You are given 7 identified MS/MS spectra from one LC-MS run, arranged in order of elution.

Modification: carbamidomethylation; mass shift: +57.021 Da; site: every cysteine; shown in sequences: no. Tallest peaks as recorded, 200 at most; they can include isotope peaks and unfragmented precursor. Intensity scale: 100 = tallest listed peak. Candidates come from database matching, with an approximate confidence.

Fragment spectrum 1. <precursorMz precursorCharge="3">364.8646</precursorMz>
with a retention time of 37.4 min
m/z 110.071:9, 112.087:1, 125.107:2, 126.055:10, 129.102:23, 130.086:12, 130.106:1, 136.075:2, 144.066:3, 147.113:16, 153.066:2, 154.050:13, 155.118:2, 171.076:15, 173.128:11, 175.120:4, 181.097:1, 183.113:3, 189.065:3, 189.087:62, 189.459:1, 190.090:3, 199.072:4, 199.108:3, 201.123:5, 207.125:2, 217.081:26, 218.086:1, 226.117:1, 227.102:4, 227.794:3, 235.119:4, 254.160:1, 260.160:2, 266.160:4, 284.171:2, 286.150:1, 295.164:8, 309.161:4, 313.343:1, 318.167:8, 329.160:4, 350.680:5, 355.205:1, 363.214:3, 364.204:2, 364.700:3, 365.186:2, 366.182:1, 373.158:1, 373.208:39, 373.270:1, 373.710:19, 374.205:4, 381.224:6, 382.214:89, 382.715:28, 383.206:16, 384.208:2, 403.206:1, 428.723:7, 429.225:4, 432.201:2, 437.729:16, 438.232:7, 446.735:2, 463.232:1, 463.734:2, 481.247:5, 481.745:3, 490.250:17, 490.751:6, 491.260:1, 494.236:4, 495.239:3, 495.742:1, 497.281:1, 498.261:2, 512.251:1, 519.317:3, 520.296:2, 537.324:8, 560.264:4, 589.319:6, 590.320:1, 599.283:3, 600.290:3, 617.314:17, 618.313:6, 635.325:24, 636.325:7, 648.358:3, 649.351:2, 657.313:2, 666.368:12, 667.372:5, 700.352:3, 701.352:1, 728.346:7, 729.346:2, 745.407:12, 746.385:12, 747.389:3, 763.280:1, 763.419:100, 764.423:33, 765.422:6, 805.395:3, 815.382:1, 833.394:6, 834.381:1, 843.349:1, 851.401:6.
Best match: LSEPERPHK (99%)
Formula: C47H77N15O15
Theoretical neutral mass: 1091.5724 Da
Share of listed intensity explained: 75%
Peak assignments: immonium H at 110.071, immonium R-NH3 at 112.087, y1-H2O at 129.102, y1-NH3 at 130.086, y1-H2O isotope at 130.106, y1 at 147.113, a2 at 173.128, b2-H2O at 183.113, SE-CO internal at 189.087, SE-CO internal isotope at 190.090, SE-H2O internal at 199.072, EP-CO internal at 199.108, b2 at 201.123, PH-CO internal at 207.125, SE internal at 217.081, SE internal isotope at 218.086, EP internal at 227.102, PH internal at 235.119, RP internal at 254.160, y2-H2O at 266.160, y2 at 284.171, ER internal at 286.150, y3-H2O at 363.214, y6-H2O++ at 373.208, y6-H2O++ isotope at 373.710, y3 at 381.224, y6++ at 382.214, y6++ isotope at 382.715, PER internal at 383.206, PER internal isotope at 384.208, y7-H2O++ at 437.729, y7-H2O++ isotope at 438.232, y7++ at 446.735, y8-H2O++ at 481.247, y8-H2O++ isotope at 481.745, y8++ at 490.250, y8++ isotope at 490.751, y4-H2O at 519.317, y4-NH3 at 520.296, y4 at 537.324, PERPH internal at 617.314, PERPH internal isotope at 618.313, y5-H2O at 648.358, y5 at 666.368, y5 isotope at 667.372, y6-H2O at 745.407, y6-NH3 at 746.385, y6-NH3 isotope at 747.389, y6 at 763.419, y6 isotope at 764.423, y6 2nd isotope at 765.422

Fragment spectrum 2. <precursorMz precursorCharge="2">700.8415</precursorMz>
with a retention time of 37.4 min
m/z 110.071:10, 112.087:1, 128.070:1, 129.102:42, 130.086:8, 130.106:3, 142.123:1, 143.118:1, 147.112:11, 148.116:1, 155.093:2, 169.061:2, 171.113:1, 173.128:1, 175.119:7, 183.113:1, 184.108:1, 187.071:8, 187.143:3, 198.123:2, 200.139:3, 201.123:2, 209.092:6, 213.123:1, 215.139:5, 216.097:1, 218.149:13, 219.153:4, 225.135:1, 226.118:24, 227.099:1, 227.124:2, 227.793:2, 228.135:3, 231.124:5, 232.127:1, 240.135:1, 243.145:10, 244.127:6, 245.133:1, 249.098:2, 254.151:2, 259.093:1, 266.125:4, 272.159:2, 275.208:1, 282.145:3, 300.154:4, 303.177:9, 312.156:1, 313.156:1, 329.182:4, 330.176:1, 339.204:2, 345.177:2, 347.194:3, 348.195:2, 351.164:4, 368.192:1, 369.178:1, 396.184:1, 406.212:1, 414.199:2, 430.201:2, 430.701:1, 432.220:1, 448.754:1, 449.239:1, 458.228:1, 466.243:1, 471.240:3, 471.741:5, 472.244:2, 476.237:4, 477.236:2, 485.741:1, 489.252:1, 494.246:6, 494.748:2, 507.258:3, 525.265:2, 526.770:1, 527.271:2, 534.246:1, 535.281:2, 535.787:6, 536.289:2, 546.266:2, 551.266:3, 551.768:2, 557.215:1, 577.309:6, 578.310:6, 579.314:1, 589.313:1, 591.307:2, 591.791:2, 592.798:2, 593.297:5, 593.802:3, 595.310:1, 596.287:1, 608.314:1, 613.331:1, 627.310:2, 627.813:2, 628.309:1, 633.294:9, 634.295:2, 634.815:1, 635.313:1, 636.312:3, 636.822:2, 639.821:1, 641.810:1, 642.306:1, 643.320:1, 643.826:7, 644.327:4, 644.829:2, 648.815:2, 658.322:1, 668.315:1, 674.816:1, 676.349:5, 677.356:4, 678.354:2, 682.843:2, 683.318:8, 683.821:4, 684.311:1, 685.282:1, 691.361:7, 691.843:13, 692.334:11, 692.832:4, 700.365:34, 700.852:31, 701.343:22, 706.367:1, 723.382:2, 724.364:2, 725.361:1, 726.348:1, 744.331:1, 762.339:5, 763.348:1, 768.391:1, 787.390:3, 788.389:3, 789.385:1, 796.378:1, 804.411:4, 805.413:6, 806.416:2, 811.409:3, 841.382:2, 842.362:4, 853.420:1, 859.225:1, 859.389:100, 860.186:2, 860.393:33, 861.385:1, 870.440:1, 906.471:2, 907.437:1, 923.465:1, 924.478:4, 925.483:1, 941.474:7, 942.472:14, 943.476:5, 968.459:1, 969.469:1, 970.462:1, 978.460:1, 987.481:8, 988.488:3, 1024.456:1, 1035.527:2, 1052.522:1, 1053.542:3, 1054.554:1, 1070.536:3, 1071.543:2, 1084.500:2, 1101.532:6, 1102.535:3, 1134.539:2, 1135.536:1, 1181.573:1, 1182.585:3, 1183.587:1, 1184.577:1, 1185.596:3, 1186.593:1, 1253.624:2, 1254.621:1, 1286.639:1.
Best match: EGLNKPESNEQR (99%)
Formula: C56H93N19O23
Theoretical neutral mass: 1399.6692 Da
Share of listed intensity explained: 35%
Peak assignments: immonium R-NH3 at 112.087, b2-H2O at 169.061, y1 at 175.119, b2 at 187.071, a3 at 272.159, b3-H2O at 282.145, b3 at 300.154, y2 at 303.177, b4-H2O at 396.184, b4 at 414.199, y7++ at 430.201, y7++ isotope at 430.701, y3 at 432.220, b9-H2O++ at 476.237, y8-NH3++ at 485.741, y8++ at 494.246, y8++ isotope at 494.748, b5-NH3 at 525.265, y4 at 546.266, y9++ at 551.266, y9++ isotope at 551.768, y11-H2O++ at 627.310, y11-H2O++ isotope at 627.813, y11-H2O++ 2nd isotope at 628.309, y5 at 633.294, y5 isotope at 634.295, y11++ at 636.312, PESNEQ internal at 685.282, parent-H2O++ at 691.843, parent-NH3++ at 692.334, parent-NH3++ isotope at 692.832, y6-H2O at 744.331, y6 at 762.339, y6 isotope at 763.348, b7 at 768.391, y7-H2O at 841.382, y7-NH3 at 842.362, y7 at 859.389, y7 isotope at 860.393, y8-NH3 at 970.462, y8 at 987.481, y8 isotope at 988.488, y9-NH3 at 1084.500, y9 at 1101.532, y9 isotope at 1102.535, y11-H2O at 1253.624, y11-H2O isotope at 1254.621
Probably co-isolated: LTDKHQSIEEAK (2+), giving y1 at 147.112, b2 at 215.139, y2 at 218.149, y3 at 347.194, y6 at 676.349, b6 at 723.382, y7 at 804.411, y8 at 941.474, b10 at 1181.573

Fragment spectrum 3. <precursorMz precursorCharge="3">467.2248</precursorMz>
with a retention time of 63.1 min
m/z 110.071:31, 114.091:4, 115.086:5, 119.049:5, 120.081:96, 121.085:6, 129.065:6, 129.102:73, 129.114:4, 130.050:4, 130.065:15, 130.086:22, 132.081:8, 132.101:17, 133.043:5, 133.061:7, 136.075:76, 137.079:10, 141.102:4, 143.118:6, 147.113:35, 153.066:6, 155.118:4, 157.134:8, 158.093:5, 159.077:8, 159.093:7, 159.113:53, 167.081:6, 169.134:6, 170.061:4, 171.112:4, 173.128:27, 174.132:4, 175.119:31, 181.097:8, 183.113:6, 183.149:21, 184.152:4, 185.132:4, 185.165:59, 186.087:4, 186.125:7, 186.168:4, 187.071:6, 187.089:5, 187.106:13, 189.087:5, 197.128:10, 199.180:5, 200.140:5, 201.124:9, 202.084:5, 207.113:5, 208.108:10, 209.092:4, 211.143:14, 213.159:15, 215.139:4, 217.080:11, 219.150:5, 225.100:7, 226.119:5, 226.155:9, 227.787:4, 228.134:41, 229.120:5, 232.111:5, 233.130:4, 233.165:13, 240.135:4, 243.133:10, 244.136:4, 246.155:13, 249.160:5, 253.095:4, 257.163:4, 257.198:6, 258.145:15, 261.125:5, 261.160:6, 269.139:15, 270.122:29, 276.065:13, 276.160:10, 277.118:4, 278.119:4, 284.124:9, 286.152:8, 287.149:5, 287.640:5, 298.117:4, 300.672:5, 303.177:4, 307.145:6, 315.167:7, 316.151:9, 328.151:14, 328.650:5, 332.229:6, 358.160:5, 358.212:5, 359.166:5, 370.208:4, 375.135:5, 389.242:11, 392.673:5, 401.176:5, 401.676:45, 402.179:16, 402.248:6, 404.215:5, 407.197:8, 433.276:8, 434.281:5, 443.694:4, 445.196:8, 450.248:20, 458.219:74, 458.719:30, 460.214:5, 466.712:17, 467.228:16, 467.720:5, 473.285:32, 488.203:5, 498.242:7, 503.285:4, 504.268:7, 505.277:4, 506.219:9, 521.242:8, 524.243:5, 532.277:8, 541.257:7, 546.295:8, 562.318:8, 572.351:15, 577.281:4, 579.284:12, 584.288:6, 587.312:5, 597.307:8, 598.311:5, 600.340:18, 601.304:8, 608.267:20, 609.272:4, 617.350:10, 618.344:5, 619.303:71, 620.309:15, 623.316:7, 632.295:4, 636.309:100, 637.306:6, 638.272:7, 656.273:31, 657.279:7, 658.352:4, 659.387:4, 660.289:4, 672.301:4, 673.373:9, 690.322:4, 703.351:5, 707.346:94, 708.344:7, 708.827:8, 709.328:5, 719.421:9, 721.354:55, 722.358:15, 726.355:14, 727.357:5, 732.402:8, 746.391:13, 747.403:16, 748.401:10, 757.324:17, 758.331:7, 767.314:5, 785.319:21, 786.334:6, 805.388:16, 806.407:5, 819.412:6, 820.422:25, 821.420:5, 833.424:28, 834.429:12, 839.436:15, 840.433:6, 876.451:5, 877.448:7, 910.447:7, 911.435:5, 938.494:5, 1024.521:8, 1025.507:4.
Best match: SVDCVIEVHDAR (90%)
Formula: C57H94N18O21S
Theoretical neutral mass: 1398.6562 Da
Share of listed intensity explained: 10%
Peak assignments: immonium H at 110.071, immonium R at 129.114, immonium C(cam) at 133.043, y1-NH3 at 158.093, a2 at 159.113, y1 at 175.119, y3++ at 181.097, b2 at 187.106, y2 at 246.155, b3-H2O at 284.124, parent+++ at 467.228, y4 at 498.242, y9-NH3++ at 541.257, y5 at 597.307, y5 isotope at 598.311, y6 at 726.355, y6 isotope at 727.357, y7 at 839.436, y7 isotope at 840.433, y8 at 938.494
Probably co-isolated: YPLFEGQETGKK (3+), giving y1 at 147.113, b2 at 261.125, y3 at 332.229, y4 at 433.276, y5 at 562.318, y7 at 747.403

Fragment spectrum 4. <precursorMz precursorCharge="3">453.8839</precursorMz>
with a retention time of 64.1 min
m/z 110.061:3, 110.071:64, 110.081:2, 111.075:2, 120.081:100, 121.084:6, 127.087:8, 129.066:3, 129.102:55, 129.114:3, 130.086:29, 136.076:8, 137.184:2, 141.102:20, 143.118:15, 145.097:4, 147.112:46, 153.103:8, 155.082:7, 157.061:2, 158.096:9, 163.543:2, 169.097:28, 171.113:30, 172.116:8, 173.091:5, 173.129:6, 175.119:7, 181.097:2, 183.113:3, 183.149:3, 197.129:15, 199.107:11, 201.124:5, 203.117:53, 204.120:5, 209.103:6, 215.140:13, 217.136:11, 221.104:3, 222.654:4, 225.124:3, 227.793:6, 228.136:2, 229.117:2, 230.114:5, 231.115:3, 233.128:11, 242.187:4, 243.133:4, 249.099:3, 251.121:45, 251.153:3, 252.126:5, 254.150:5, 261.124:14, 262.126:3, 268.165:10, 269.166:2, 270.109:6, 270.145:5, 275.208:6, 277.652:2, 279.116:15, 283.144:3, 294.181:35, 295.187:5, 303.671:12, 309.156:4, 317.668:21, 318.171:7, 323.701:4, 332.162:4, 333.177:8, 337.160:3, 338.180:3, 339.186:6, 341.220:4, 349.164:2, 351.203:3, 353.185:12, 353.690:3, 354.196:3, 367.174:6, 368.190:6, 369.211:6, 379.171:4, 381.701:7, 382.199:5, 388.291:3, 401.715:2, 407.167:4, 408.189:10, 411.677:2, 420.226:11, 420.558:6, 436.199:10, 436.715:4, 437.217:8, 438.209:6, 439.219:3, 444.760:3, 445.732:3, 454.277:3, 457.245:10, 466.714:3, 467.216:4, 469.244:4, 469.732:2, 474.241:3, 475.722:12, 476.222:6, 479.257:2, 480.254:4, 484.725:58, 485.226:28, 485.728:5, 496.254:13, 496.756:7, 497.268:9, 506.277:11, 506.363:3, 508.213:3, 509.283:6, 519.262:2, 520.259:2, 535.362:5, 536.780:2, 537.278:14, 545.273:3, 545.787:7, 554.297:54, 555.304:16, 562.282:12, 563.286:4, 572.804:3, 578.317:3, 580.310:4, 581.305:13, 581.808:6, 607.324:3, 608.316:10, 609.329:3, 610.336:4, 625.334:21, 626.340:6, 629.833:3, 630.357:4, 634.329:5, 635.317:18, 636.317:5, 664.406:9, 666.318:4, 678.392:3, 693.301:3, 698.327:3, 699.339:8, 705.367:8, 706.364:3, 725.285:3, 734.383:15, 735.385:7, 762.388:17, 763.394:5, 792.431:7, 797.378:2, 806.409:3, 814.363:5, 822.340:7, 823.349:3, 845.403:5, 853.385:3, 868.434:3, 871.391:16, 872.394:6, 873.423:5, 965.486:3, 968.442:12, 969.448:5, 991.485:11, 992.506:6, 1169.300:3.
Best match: FMLPGDHTQGEK (99%)
Formula: C59H90N16O19S
Theoretical neutral mass: 1358.6289 Da
Share of listed intensity explained: 36%
Peak assignments: immonium H at 110.071, immonium H isotope at 111.075, immonium F at 120.081, immonium F isotope at 121.084, y1-H2O at 129.102, y1-NH3 at 130.086, y1 at 147.112, a2 at 251.121, a2 isotope at 252.126, LPG internal at 268.165, LPG internal isotope at 269.166, PGD internal at 270.109, b2 at 279.116, y3 at 333.177, HTQ-H2O internal at 349.164, HTQ internal at 367.174, PGDH internal at 407.167, y8++ at 436.199, y9-H2O++ at 475.722, y9-H2O++ isotope at 476.222, y9++ at 484.725, y9++ isotope at 485.226, y9++ 2nd isotope at 485.728, PGDHT internal at 508.213, y5 at 562.282, y5 isotope at 563.286, y6 at 699.339, y7 at 814.363, y8-H2O at 853.385, y8 at 871.391, y8 isotope at 872.394, y9 at 968.442, y9 isotope at 969.448

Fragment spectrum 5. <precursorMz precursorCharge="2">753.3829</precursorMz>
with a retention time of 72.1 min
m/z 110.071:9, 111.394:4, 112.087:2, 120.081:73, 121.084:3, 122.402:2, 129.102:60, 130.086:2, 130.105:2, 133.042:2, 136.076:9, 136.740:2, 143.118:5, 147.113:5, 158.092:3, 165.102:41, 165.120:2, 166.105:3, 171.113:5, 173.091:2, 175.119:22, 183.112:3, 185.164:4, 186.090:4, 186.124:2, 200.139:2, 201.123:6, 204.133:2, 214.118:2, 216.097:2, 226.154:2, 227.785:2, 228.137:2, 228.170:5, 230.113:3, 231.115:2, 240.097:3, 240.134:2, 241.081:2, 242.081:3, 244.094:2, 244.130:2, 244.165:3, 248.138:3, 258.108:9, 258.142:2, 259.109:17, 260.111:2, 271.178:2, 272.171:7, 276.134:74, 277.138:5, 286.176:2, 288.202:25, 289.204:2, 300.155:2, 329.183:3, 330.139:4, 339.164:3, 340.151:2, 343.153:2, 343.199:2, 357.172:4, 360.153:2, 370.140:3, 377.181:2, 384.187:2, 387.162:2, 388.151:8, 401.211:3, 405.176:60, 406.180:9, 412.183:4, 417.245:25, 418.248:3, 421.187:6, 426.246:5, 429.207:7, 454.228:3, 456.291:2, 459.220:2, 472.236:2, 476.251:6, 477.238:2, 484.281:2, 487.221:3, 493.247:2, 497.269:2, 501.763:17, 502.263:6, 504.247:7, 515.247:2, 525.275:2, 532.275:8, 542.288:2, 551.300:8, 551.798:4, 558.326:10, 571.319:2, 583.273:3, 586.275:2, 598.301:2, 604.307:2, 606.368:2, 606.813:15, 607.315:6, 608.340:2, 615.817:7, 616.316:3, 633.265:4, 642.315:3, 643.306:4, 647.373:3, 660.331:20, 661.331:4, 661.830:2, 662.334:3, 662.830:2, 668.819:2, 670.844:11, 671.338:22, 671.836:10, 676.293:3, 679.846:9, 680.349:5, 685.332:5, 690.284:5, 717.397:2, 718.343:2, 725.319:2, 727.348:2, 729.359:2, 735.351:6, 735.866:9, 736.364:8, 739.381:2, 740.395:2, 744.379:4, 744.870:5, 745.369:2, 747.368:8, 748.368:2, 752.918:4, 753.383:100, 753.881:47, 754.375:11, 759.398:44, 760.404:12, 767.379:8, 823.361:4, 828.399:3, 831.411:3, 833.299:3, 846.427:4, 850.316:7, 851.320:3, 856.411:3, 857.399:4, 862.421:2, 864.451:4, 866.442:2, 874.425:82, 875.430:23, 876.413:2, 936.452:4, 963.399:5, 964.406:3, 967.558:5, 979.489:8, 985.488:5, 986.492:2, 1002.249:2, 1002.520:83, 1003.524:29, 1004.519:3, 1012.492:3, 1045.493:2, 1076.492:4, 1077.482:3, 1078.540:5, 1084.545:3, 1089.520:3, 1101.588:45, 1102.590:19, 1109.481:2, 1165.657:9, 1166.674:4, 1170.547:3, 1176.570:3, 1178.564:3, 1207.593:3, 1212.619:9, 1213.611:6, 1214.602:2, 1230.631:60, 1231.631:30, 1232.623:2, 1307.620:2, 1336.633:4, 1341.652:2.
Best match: FQEVKDVQDELR (99%)
Formula: C65H104N18O23
Theoretical neutral mass: 1504.7522 Da
Share of listed intensity explained: 71%
Peak assignments: immonium R-NH3 at 112.087, immonium F at 120.081, immonium F isotope at 121.084, y1-NH3 at 158.092, y1 at 175.119, QD-CO internal at 216.097, VK internal at 228.170, QE-CO internal at 230.113, QE-H2O internal at 240.097, QD internal at 244.094, KD internal at 244.130, a2 at 248.138, QE internal at 258.108, b2-NH3 at 259.109, b2-NH3 isotope at 260.111, y2-NH3 at 271.178, b2 at 276.134, b2 isotope at 277.138, y2 at 288.202, y2 isotope at 289.204, VKD internal at 343.199, a3 at 377.181, b3-H2O at 387.162, b3-NH3 at 388.151, b3 at 405.176, b3 isotope at 406.180, y3 at 417.245, y3 isotope at 418.248, y7-NH3++ at 429.207, EVKD internal at 472.236, a4 at 476.251, b4-NH3 at 487.221, y8-NH3++ at 493.247, y8++ at 501.763, y8++ isotope at 502.263, b4 at 504.247, y4-NH3 at 515.247, y4 at 532.275, y9-H2O++ at 542.288, y9++ at 551.300, y9++ isotope at 551.798, y10-H2O++ at 606.813, y10-H2O++ isotope at 607.315, y10++ at 615.817, y10++ isotope at 616.316, y5-H2O at 642.315, y5-NH3 at 643.306, y5 at 660.331, y5 isotope at 661.331, y5 2nd isotope at 662.334, y11-H2O++ at 670.844, y11-NH3++ at 671.338, y11-NH3++ isotope at 671.836, y11++ at 679.846, y11++ isotope at 680.349, b6-H2O at 729.359, parent-H2O++ at 744.379, parent-NH3++ at 744.870, parent-NH3++ isotope at 745.369, b6 at 747.368, b6 isotope at 748.368, parent++ at 753.383, parent++ isotope at 753.881, y6 at 759.398, y6 isotope at 760.404, b7 at 846.427, y7-H2O at 856.411, y7-NH3 at 857.399, y7 at 874.425, y7 isotope at 875.430, y8-NH3 at 985.488, y8-NH3 isotope at 986.492, y8 at 1002.520, y8 isotope at 1003.524, y8 2nd isotope at 1004.519, b9 at 1089.520, y9 at 1101.588, y9 isotope at 1102.590, y10-H2O at 1212.619, y10 at 1230.631, y10 isotope at 1231.631, y11-NH3 at 1341.652

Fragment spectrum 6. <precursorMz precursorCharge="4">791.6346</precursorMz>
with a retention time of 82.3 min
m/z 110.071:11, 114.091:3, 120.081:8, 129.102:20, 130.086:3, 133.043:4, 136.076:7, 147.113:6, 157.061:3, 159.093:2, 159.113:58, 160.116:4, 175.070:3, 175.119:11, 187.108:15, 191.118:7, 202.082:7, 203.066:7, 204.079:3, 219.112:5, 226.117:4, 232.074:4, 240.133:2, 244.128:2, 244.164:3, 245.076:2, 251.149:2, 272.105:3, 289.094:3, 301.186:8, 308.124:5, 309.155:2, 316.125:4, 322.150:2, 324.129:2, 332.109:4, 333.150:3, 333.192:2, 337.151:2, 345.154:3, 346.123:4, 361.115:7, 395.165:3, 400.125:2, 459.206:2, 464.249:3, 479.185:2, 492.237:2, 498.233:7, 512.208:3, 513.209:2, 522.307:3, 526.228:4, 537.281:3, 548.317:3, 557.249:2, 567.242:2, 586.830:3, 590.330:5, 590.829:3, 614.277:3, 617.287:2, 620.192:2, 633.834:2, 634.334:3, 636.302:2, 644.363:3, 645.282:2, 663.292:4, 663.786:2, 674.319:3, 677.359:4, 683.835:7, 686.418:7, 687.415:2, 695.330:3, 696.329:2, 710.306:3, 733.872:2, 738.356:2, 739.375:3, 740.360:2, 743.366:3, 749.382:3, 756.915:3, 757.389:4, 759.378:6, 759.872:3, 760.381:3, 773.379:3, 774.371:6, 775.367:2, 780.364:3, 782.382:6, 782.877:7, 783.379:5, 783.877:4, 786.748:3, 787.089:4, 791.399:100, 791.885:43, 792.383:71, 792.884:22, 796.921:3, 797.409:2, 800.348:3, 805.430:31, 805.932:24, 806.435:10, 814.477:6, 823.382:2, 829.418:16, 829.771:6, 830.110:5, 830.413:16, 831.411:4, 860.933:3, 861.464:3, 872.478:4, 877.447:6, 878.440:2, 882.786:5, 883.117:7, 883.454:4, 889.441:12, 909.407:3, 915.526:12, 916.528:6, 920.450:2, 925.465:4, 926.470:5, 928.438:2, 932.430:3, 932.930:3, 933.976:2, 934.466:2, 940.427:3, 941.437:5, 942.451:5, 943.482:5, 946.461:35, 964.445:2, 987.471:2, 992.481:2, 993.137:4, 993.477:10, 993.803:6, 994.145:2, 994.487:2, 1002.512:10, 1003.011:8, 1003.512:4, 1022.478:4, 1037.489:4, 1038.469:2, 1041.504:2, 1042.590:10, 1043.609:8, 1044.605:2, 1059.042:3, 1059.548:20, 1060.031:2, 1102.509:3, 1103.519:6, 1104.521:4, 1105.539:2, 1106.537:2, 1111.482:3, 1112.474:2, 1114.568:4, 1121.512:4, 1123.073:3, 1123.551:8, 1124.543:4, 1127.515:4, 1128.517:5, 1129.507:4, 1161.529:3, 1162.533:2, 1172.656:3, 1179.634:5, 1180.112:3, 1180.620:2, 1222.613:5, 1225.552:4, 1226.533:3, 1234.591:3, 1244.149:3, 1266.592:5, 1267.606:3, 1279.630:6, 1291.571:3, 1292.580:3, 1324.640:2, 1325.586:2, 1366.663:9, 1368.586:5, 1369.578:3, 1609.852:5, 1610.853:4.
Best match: SVSDECGALQIHQEPPNEEKTQGVLLER (90%)
Formula: C132H215N39O49S
Theoretical neutral mass: 3162.5252 Da
Share of listed intensity explained: 29%
Peak assignments: immonium H at 110.071, immonium C(cam) at 133.043, a2 at 159.113, a2 isotope at 160.116, y1 at 175.119, b2 at 187.108, CGA internal at 289.094, PPN internal at 309.155, SDE internal at 332.109, HQE internal at 395.165, y9++ at 522.307, y14+++ at 537.281, PPNEE internal at 567.242, y10++ at 586.830, y6 at 686.418, y6 isotope at 687.415, PPNEEK internal at 695.330, PPNEEK internal isotope at 696.329, y13++ at 756.915, y20+++ at 786.748, y20+++ isotope at 787.089, y14-NH3++ at 796.921, y14++ at 805.430, y14++ isotope at 805.932, y14++ 2nd isotope at 806.435, y7 at 814.477, y15-H2O++ at 860.933, y23+++ at 882.786, y23+++ isotope at 883.117, y23+++ 2nd isotope at 883.454, y8 at 915.526, y8 isotope at 916.528, y16-NH3++ at 925.465, y16++ at 933.976, y26+++ at 993.137, y26+++ isotope at 993.477, y26+++ 2nd isotope at 993.803, y26+++ 3rd isotope at 994.145, y17++ at 1002.512, y17++ isotope at 1003.011, y17++ 2nd isotope at 1003.512, y9 at 1043.609, y9 isotope at 1044.605, y18++ at 1059.042, y19-NH3++ at 1114.568, y19++ at 1123.073, y10 at 1172.656, y20++ at 1179.634, y14 at 1609.852, y14 isotope at 1610.853

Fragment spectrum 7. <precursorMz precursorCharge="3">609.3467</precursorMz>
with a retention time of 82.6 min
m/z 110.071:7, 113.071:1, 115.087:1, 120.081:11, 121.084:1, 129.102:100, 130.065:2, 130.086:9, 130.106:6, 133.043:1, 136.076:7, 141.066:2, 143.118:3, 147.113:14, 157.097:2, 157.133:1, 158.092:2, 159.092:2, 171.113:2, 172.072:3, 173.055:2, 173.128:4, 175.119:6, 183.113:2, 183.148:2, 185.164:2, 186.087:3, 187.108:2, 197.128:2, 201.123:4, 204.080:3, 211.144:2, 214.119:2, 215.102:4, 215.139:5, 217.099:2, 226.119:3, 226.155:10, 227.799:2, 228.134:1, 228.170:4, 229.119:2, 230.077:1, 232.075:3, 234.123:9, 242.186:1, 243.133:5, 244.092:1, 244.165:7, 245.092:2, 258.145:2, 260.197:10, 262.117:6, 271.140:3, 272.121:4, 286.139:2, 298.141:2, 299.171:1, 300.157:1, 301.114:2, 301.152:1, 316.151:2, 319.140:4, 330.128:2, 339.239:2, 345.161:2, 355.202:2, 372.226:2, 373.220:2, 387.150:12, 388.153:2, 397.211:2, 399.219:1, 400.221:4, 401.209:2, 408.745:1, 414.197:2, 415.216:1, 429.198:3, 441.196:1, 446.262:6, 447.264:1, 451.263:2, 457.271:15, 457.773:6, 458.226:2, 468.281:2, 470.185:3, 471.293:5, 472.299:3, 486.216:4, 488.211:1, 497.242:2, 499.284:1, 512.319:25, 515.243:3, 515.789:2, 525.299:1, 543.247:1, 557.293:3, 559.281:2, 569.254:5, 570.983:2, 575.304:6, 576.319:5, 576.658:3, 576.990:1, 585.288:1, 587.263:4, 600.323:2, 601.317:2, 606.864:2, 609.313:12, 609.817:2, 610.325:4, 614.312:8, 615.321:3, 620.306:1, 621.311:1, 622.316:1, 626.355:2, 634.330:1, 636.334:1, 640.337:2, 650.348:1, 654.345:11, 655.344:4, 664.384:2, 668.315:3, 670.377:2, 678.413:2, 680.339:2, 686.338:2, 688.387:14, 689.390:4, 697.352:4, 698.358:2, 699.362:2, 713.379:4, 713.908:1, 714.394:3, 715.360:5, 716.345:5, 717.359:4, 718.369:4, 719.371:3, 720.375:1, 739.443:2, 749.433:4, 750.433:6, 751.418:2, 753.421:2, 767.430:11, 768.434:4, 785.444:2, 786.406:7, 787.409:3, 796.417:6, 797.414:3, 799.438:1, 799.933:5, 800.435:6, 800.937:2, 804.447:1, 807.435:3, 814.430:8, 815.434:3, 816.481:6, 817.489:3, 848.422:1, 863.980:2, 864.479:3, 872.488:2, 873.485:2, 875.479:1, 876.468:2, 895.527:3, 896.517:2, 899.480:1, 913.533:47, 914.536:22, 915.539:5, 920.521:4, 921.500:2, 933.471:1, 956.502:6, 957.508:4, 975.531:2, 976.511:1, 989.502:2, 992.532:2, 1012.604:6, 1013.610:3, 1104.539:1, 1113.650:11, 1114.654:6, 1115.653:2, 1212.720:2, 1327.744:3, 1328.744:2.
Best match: VKGDVDVTVPKLEGELK (99%)
Formula: C81H140N20O27
Theoretical neutral mass: 1825.0197 Da
Share of listed intensity explained: 54%
Peak assignments: y1-H2O at 129.102, y1-NH3 at 130.086, y1-H2O isotope at 130.106, y1 at 147.113, b2-NH3 at 211.144, b2 at 228.170, y2-H2O at 242.186, y2 at 260.197, GDV internal at 272.121, DVT-H2O internal at 298.141, LEG internal at 300.157, KGD internal at 301.152, DVT internal at 316.151, DVD internal at 330.128, PKL internal at 339.239, a4 at 372.226, GDVD internal at 387.150, GDVD internal isotope at 388.153, b4 at 400.221, y7++ at 408.745, VDVT internal at 415.216, DVDV internal at 429.198, y4 at 446.262, y4 isotope at 447.264, y8++ at 457.271, y8++ isotope at 457.773, PKLE internal at 468.281, a5 at 471.293, a5 isotope at 472.299, b5 at 499.284, PKLEG internal at 525.299, y5-H2O at 557.293, y5 at 575.304, y16+++ at 576.319, y16+++ isotope at 576.658, y16+++ 2nd isotope at 576.990, y11++ at 606.864, b6 at 614.312, b6 isotope at 615.321, PKLEGE internal at 654.345, PKLEGE internal isotope at 655.344, y6-H2O at 670.377, y6 at 688.387, y6 isotope at 689.390, b7 at 713.379, y13++ at 713.908, b8-H2O at 796.417, b8-H2O isotope at 797.414, y15++ at 799.933, y15++ isotope at 800.435, y15++ 2nd isotope at 800.937, b8 at 814.430, b8 isotope at 815.434, y7 at 816.481, y7 isotope at 817.489, y16++ at 863.980, y16++ isotope at 864.479, y8-H2O at 895.527, y8 at 913.533, y8 isotope at 914.536, y8 2nd isotope at 915.539, b10-H2O at 992.532, y9 at 1012.604, y9 isotope at 1013.610, y10 at 1113.650, y10 isotope at 1114.654, y10 2nd isotope at 1115.653, y11 at 1212.720, y12 at 1327.744, y12 isotope at 1328.744

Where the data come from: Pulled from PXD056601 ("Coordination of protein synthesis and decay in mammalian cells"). Organism of origin: Mus musculus. Proteins were digested with trypsin. Spectra were acquired by HCD fragmentation; the instrument was Orbitrap Exploris 480.